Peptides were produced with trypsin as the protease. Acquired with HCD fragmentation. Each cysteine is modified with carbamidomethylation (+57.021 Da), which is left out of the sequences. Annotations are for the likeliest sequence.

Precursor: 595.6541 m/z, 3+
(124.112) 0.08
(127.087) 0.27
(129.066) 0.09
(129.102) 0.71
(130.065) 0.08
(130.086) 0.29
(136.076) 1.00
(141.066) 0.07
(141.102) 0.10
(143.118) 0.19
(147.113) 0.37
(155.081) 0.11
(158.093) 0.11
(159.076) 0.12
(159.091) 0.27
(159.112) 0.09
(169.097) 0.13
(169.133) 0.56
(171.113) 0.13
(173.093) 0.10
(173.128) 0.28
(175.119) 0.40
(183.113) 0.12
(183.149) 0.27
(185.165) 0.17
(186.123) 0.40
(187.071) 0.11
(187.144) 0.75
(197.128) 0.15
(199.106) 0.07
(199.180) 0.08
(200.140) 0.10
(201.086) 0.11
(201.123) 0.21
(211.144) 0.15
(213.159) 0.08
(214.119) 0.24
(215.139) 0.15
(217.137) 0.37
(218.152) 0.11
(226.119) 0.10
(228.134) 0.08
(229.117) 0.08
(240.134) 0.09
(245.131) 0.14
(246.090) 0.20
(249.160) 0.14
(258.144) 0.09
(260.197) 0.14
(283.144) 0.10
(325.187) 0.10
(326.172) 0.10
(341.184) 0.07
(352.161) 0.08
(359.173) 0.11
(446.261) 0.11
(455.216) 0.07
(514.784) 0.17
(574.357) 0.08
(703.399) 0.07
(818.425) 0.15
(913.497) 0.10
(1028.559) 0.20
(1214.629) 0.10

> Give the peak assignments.
y1 at 147.113, y2 at 260.197, y4 at 446.261, y5 at 574.357, y6 at 703.399, y7 at 818.425, y9 at 1028.559, y9++ at 514.784, y11 at 1214.629, b2 at 245.131, b3 at 359.173, y1-H2O at 129.102, y1-NH3 at 130.086, y8-H2O at 913.497, a2 at 217.137, int PID at 326.172, int EPID at 455.216

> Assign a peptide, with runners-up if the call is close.
IMNVIGEPIDEKGELK, 99%

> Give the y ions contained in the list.
y1, y2, y4, y5, y6, y7, y9 and y11.

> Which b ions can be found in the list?
b2 and b3.

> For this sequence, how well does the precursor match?
The expected m/z is 595.6536, making the error +0.8 ppm.

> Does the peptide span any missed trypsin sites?
Yes, 1: after K12.